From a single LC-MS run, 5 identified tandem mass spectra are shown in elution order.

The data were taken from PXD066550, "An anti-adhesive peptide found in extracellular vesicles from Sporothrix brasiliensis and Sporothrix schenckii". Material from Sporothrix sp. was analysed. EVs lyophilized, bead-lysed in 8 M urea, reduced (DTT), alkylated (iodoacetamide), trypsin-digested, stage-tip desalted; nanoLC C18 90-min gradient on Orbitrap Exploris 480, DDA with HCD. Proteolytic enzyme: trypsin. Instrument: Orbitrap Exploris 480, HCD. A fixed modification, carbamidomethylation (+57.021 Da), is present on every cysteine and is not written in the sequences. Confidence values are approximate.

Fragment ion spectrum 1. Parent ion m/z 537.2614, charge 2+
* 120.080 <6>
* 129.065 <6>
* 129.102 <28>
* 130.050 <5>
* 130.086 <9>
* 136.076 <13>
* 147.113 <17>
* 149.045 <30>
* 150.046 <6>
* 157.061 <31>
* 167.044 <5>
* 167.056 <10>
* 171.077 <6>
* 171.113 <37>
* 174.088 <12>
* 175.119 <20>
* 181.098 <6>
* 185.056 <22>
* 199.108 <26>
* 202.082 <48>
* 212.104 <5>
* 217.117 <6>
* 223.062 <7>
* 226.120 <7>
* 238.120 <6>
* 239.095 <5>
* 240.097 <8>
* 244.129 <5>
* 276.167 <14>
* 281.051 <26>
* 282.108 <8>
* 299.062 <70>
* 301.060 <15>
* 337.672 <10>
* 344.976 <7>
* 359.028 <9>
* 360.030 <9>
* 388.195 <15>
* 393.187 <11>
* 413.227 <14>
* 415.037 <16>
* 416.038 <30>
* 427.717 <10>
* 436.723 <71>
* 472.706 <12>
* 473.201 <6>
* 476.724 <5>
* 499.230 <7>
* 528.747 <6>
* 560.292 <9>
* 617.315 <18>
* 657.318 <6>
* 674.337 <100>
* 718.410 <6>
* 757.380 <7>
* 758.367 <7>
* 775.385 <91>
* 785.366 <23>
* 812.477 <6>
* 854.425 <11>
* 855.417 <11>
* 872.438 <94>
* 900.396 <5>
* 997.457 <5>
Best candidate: SNPTGGFHTR, confident, 99%
Chemical formula: C45H68N16O15
Peak labels:
* 120.080 <6> "imm F"
* 129.065 <6> "n/a"
* 129.102 <28> "n/a"
* 130.050 <5> "n/a"
* 130.086 <9> "n/a"
* 136.076 <13> "n/a"
* 147.113 <17> "n/a"
* 149.045 <30> "n/a"
* 150.046 <6> "n/a"
* 157.061 <31> "n/a"
* 167.044 <5> "n/a"
* 167.056 <10> "n/a"
* 171.077 <6> "n/a"
* 171.113 <37> "int PT-CO"
* 174.088 <12> "a2"
* 175.119 <20> "y1"
* 181.098 <6> "int PT-H2O"
* 185.056 <22> "b2-NH3"
* 199.108 <26> "int PT"
* 202.082 <48> "b2"
* 212.104 <5> "int NP"
* 217.117 <6> "n/a"
* 223.062 <7> "n/a"
* 226.120 <7> "n/a"
* 238.120 <6> "n/a"
* 239.095 <5> "n/a"
* 240.097 <8> "n/a"
* 244.129 <5> "n/a"
* 276.167 <14> "y2"
* 281.051 <26> "n/a"
* 282.108 <8> "b3-NH3"
* 299.062 <70> "n/a"
* 301.060 <15> "n/a"
* 337.672 <10> "y6++"
* 344.976 <7> "n/a"
* 359.028 <9> "n/a"
* 360.030 <9> "n/a"
* 388.195 <15> "y7++"
* 393.187 <11> "n/a"
* 413.227 <14> "y3"
* 415.037 <16> "n/a"
* 416.038 <30> "n/a"
* 427.717 <10> "y8-H2O++"
* 436.723 <71> "y8++"
* 472.706 <12> "n/a"
* 473.201 <6> "n/a"
* 476.724 <5> "n/a"
* 499.230 <7> "n/a"
* 528.747 <6> "precursor-NH3++"
* 560.292 <9> "y4"
* 617.315 <18> "y5"
* 657.318 <6> "n/a"
* 674.337 <100> "y6"
* 718.410 <6> "n/a"
* 757.380 <7> "y7-H2O"
* 758.367 <7> "n/a"
* 775.385 <91> "y7"
* 785.366 <23> "n/a"
* 812.477 <6> "n/a"
* 854.425 <11> "y8-H2O"
* 855.417 <11> "y8-NH3"
* 872.438 <94> "y8"
* 900.396 <5> "n/a"
* 997.457 <5> "n/a"

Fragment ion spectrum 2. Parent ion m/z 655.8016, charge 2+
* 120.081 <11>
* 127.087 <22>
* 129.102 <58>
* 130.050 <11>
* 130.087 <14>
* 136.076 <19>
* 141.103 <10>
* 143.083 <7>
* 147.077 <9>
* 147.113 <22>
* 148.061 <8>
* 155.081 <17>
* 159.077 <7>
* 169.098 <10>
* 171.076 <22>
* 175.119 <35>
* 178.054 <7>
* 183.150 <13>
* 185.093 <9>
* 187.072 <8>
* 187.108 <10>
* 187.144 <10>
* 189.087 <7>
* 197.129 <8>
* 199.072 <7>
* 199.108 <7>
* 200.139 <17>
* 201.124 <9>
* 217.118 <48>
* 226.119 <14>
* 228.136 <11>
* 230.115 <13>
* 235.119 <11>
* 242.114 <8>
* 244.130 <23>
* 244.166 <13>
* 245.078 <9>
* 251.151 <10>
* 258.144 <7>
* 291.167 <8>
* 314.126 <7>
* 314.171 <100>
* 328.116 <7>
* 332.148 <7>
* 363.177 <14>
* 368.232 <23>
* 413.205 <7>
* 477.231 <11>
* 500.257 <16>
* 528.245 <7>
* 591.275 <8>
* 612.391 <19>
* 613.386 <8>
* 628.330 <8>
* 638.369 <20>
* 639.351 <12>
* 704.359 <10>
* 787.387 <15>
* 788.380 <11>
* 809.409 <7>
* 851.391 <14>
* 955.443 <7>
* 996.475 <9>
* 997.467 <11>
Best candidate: EDTIM(ox)LNGEGSK as its M+1 isotope, confident, 99%
Chemical formula: C52H88N14O23S
Peak labels:
* 120.081 <11> "n/a"
* 127.087 <22> "n/a"
* 129.102 <58> "y1-H2O"
* 130.050 <11> "n/a"
* 130.087 <14> "y1-NH3"
* 136.076 <19> "n/a"
* 141.103 <10> "n/a"
* 143.083 <7> "n/a"
* 147.077 <9> "n/a"
* 147.113 <22> "y1"
* 148.061 <8> "n/a"
* 155.081 <17> "n/a"
* 159.077 <7> "n/a"
* 169.098 <10> "n/a"
* 171.076 <22> "n/a"
* 175.119 <35> "n/a"
* 178.054 <7> "n/a"
* 183.150 <13> "n/a"
* 185.093 <9> "n/a"
* 187.072 <8> "n/a"
* 187.108 <10> "n/a"
* 187.144 <10> "n/a"
* 189.087 <7> "n/a"
* 197.129 <8> "n/a"
* 199.072 <7> "n/a"
* 199.108 <7> "n/a"
* 200.139 <17> "n/a"
* 201.124 <9> "n/a"
* 217.118 <48> "y2-NH3"
* 226.119 <14> "n/a"
* 228.136 <11> "n/a"
* 230.115 <13> "n/a"
* 235.119 <11> "n/a"
* 242.114 <8> "n/a"
* 244.130 <23> "n/a"
* 244.166 <13> "n/a"
* 245.078 <9> "b2"
* 251.151 <10> "n/a"
* 258.144 <7> "n/a"
* 291.167 <8> "y3"
* 314.126 <7> "n/a"
* 314.171 <100> "n/a"
* 328.116 <7> "b3-H2O"
* 332.148 <7> "n/a"
* 363.177 <14> "n/a"
* 368.232 <23> "n/a"
* 413.205 <7> "n/a"
* 477.231 <11> "y5"
* 500.257 <16> "n/a"
* 528.245 <7> "n/a"
* 591.275 <8> "y6"
* 612.391 <19> "n/a"
* 613.386 <8> "n/a"
* 628.330 <8> "n/a"
* 638.369 <20> "n/a"
* 639.351 <12> "n/a"
* 704.359 <10> "y7"
* 787.387 <15> "n/a"
* 788.380 <11> "n/a"
* 809.409 <7> "n/a"
* 851.391 <14> "y8"
* 955.443 <7> "b9-CH4SO"
* 996.475 <9> "n/a"
* 997.467 <11> "n/a"

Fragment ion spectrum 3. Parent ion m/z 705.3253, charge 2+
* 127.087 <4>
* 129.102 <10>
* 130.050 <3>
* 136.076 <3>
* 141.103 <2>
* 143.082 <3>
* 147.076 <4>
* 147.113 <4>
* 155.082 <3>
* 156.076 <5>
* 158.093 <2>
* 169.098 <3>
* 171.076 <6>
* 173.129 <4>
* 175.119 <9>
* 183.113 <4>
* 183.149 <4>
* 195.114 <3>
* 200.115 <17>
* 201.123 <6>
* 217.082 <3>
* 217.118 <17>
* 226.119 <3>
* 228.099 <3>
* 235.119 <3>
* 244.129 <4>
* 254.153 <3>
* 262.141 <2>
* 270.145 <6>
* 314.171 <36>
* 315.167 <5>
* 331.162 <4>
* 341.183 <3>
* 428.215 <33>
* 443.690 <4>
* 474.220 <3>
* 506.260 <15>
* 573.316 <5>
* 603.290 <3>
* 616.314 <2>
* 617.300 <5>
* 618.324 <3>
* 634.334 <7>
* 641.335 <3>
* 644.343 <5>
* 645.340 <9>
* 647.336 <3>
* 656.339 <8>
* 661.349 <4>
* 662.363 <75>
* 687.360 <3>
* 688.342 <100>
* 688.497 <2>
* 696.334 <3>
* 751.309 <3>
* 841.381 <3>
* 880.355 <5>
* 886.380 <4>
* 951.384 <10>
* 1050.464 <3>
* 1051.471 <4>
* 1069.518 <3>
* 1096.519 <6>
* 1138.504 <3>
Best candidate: ISASVAECEESAR as its M+1 isotope, probable, 85% or other, unlikely, 15%
Chemical formula: C55H93N17O24S
Peak labels:
* 127.087 <4> "n/a"
* 129.102 <10> "n/a"
* 130.050 <3> "n/a"
* 136.076 <3> "n/a"
* 141.103 <2> "n/a"
* 143.082 <3> "n/a"
* 147.076 <4> "n/a"
* 147.113 <4> "n/a"
* 155.082 <3> "n/a"
* 156.076 <5> "n/a"
* 158.093 <2> "y1-NH3"
* 169.098 <3> "n/a"
* 171.076 <6> "n/a"
* 173.129 <4> "a2"
* 175.119 <9> "y1"
* 183.113 <4> "b2-H2O"
* 183.149 <4> "n/a"
* 195.114 <3> "n/a"
* 200.115 <17> "n/a"
* 201.123 <6> "b2"
* 217.082 <3> "n/a"
* 217.118 <17> "n/a"
* 226.119 <3> "n/a"
* 228.099 <3> "n/a"
* 235.119 <3> "n/a"
* 244.129 <4> "n/a"
* 254.153 <3> "b3-H2O"
* 262.141 <2> "n/a"
* 270.145 <6> "n/a"
* 314.171 <36> "n/a"
* 315.167 <5> "n/a"
* 331.162 <4> "n/a"
* 341.183 <3> "b4-H2O"
* 428.215 <33> "n/a"
* 443.690 <4> "n/a"
* 474.220 <3> "n/a"
* 506.260 <15> "n/a"
* 573.316 <5> "n/a"
* 603.290 <3> "n/a"
* 616.314 <2> "n/a"
* 617.300 <5> "n/a"
* 618.324 <3> "n/a"
* 634.334 <7> "n/a"
* 641.335 <3> "n/a"
* 644.343 <5> "n/a"
* 645.340 <9> "n/a"
* 647.336 <3> "n/a"
* 656.339 <8> "n/a"
* 661.349 <4> "n/a"
* 662.363 <75> "n/a"
* 687.360 <3> "n/a"
* 688.342 <100> "n/a"
* 688.497 <2> "n/a"
* 696.334 <3> "n/a"
* 751.309 <3> "y6"
* 841.381 <3> "n/a"
* 880.355 <5> "y7"
* 886.380 <4> "n/a"
* 951.384 <10> "y8"
* 1050.464 <3> "y9"
* 1051.471 <4> "y9 iso1"
* 1069.518 <3> "n/a"
* 1096.519 <6> "n/a"
* 1138.504 <3> "n/a"

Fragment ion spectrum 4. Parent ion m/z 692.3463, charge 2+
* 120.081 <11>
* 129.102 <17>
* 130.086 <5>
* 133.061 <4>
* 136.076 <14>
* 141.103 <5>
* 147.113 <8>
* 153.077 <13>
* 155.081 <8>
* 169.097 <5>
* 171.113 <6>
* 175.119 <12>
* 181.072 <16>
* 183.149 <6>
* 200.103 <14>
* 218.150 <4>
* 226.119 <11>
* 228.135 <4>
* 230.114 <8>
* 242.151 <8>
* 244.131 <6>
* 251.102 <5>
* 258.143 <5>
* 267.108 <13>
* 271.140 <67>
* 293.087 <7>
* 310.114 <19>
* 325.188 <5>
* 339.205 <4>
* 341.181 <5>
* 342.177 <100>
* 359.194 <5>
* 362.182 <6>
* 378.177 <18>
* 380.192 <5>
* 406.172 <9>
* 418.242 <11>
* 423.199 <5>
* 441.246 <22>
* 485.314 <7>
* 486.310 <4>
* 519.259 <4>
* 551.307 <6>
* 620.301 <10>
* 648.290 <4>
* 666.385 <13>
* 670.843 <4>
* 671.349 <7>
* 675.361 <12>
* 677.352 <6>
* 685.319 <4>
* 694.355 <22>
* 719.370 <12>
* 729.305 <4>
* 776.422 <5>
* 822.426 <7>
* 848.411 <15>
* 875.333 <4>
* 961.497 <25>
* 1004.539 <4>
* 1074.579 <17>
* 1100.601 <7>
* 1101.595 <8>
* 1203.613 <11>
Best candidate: (carb)-HEILEVSDVSGR, probable, 90%
Chemical formula: C57H94N18O22
Peak labels:
* 120.081 <11> "n/a"
* 129.102 <17> "n/a"
* 130.086 <5> "n/a"
* 133.061 <4> "n/a"
* 136.076 <14> "n/a"
* 141.103 <5> "n/a"
* 147.113 <8> "n/a"
* 153.077 <13> "a1"
* 155.081 <8> "n/a"
* 169.097 <5> "n/a"
* 171.113 <6> "n/a"
* 175.119 <12> "y1"
* 181.072 <16> "b1"
* 183.149 <6> "n/a"
* 200.103 <14> "n/a"
* 218.150 <4> "n/a"
* 226.119 <11> "int VSG-H2O"
* 228.135 <4> "n/a"
* 230.114 <8> "n/a"
* 242.151 <8> "n/a"
* 244.131 <6> "int VSG"
* 251.102 <5> "n/a"
* 258.143 <5> "n/a"
* 267.108 <13> "n/a"
* 271.140 <67> "n/a"
* 293.087 <7> "n/a"
* 310.114 <19> "b2"
* 325.188 <5> "n/a"
* 339.205 <4> "n/a"
* 341.181 <5> "n/a"
* 342.177 <100> "n/a"
* 359.194 <5> "n/a"
* 362.182 <6> "n/a"
* 378.177 <18> "n/a"
* 380.192 <5> "n/a"
* 406.172 <9> "n/a"
* 418.242 <11> "y4"
* 423.199 <5> "b3"
* 441.246 <22> "n/a"
* 485.314 <7> "n/a"
* 486.310 <4> "n/a"
* 519.259 <4> "n/a"
* 551.307 <6> "n/a"
* 620.301 <10> "y6"
* 648.290 <4> "n/a"
* 666.385 <13> "n/a"
* 670.843 <4> "n/a"
* 671.349 <7> "n/a"
* 675.361 <12> "n/a"
* 677.352 <6> "n/a"
* 685.319 <4> "n/a"
* 694.355 <22> "n/a"
* 719.370 <12> "y7"
* 729.305 <4> "n/a"
* 776.422 <5> "n/a"
* 822.426 <7> "n/a"
* 848.411 <15> "y8"
* 875.333 <4> "n/a"
* 961.497 <25> "y9"
* 1004.539 <4> "n/a"
* 1074.579 <17> "y10"
* 1100.601 <7> "n/a"
* 1101.595 <8> "n/a"
* 1203.613 <11> "y11"

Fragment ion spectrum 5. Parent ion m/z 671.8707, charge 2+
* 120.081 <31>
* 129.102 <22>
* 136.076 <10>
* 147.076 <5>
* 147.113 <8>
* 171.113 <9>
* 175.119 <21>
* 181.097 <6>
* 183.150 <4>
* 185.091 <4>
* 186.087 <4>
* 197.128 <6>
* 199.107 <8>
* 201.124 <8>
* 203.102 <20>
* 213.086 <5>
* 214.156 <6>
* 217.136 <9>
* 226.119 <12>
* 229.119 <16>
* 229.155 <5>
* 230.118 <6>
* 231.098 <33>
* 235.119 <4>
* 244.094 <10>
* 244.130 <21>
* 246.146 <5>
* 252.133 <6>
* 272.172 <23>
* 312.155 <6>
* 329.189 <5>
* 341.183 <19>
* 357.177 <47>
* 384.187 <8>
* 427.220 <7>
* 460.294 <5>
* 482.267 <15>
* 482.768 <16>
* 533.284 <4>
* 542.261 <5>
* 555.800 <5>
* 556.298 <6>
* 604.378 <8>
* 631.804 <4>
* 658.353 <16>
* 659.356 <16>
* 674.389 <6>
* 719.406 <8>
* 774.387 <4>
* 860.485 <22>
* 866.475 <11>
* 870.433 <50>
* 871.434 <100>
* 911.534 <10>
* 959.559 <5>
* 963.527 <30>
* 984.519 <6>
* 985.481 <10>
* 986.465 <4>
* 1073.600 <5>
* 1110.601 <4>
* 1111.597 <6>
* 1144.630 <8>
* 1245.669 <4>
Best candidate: PTANVSVVDLTAR, probable, 90%
Chemical formula: C57H99N17O20
Peak labels:
* 120.081 <31> "n/a"
* 129.102 <22> "n/a"
* 136.076 <10> "n/a"
* 147.076 <5> "n/a"
* 147.113 <8> "n/a"
* 171.113 <9> "a2"
* 175.119 <21> "y1"
* 181.097 <6> "b2-H2O"
* 183.150 <4> "n/a"
* 185.091 <4> "n/a"
* 186.087 <4> "n/a"
* 197.128 <6> "n/a"
* 199.107 <8> "b2"
* 201.124 <8> "n/a"
* 203.102 <20> "n/a"
* 213.086 <5> "n/a"
* 214.156 <6> "n/a"
* 217.136 <9> "n/a"
* 226.119 <12> "n/a"
* 229.119 <16> "n/a"
* 229.155 <5> "n/a"
* 230.118 <6> "n/a"
* 231.098 <33> "n/a"
* 235.119 <4> "n/a"
* 244.094 <10> "n/a"
* 244.130 <21> "n/a"
* 246.146 <5> "n/a"
* 252.133 <6> "b3-H2O"
* 272.172 <23> "n/a"
* 312.155 <6> "n/a"
* 329.189 <5> "y3-H2O"
* 341.183 <19> "n/a"
* 357.177 <47> "n/a"
* 384.187 <8> "b4"
* 427.220 <7> "n/a"
* 460.294 <5> "y4"
* 482.267 <15> "n/a"
* 482.768 <16> "n/a"
* 533.284 <4> "n/a"
* 542.261 <5> "n/a"
* 555.800 <5> "n/a"
* 556.298 <6> "n/a"
* 604.378 <8> "n/a"
* 631.804 <4> "n/a"
* 658.353 <16> "n/a"
* 659.356 <16> "n/a"
* 674.389 <6> "y6"
* 719.406 <8> "n/a"
* 774.387 <4> "n/a"
* 860.485 <22> "y8"
* 866.475 <11> "n/a"
* 870.433 <50> "n/a"
* 871.434 <100> "n/a"
* 911.534 <10> "n/a"
* 959.559 <5> "y9"
* 963.527 <30> "n/a"
* 984.519 <6> "n/a"
* 985.481 <10> "n/a"
* 986.465 <4> "n/a"
* 1073.600 <5> "y10"
* 1110.601 <4> "n/a"
* 1111.597 <6> "n/a"
* 1144.630 <8> "y11"
* 1245.669 <4> "y12"